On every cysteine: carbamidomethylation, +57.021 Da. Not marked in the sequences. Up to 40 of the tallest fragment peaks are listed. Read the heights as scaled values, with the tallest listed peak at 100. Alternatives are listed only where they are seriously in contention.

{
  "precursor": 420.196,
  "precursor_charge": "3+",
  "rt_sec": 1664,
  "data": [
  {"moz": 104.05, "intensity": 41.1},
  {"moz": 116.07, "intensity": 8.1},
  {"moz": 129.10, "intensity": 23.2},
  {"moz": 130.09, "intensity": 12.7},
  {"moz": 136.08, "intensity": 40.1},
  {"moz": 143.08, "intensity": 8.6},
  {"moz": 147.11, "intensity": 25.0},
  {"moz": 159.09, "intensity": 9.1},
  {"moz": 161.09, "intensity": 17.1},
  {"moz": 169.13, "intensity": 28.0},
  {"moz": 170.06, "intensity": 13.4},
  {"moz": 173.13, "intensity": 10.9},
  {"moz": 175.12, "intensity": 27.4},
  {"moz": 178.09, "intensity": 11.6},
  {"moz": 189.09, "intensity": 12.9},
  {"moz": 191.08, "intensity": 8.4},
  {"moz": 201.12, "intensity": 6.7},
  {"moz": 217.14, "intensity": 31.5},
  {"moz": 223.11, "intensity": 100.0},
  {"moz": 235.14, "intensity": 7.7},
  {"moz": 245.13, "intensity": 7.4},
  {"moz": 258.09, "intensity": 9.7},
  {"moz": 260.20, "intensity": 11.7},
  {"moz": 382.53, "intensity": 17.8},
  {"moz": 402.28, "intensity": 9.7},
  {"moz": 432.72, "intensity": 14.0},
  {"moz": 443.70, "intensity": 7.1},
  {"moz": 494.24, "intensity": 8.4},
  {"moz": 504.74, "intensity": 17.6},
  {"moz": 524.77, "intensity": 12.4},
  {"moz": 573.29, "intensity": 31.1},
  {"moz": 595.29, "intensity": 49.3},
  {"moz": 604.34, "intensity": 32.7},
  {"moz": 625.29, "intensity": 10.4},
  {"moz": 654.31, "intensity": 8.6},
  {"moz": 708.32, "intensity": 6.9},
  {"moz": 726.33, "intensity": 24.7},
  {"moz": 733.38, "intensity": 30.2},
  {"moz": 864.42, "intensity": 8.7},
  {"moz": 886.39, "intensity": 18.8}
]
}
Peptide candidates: {"SYGSMESDVKR": "99%"}
Formula: C51H83N15O20S
Calculated monoisotopic mass: 1257.5660 Da
Matched intensity: 41%
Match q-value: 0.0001
Protein's organism: Marchantia polymorpha
Neutral mass: 1257.566 Da
Order not fixed by the main ion series: S1-Y2, G3-S4, S7-D8, V9-K10
Peaks accounted for: 175.12 y1 | 402.28 y3 | 604.34 y5 | 733.38 y6 | 864.42 y7 | 432.72 y7^2 | 504.74 y9^2 | 223.11 a2 | 104.05 immonium M | 136.08 immonium Y

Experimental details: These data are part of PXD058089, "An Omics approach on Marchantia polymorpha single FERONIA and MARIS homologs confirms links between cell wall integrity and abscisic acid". In terms of species, the sample is from Marchantia polymorpha. Conditions of this sample: run type: fraction series; material: thallus with rhizoids; pooled conditions: Tak-1, Tak-2, Mpfer-1, Mpmri-1; extract: strong cation exchange fractionation; fraction: SCX fraction 7. Protein digestion was performed with trypsin. Note that the data were acquired on Q Exactive Plus with HCD fragmentation.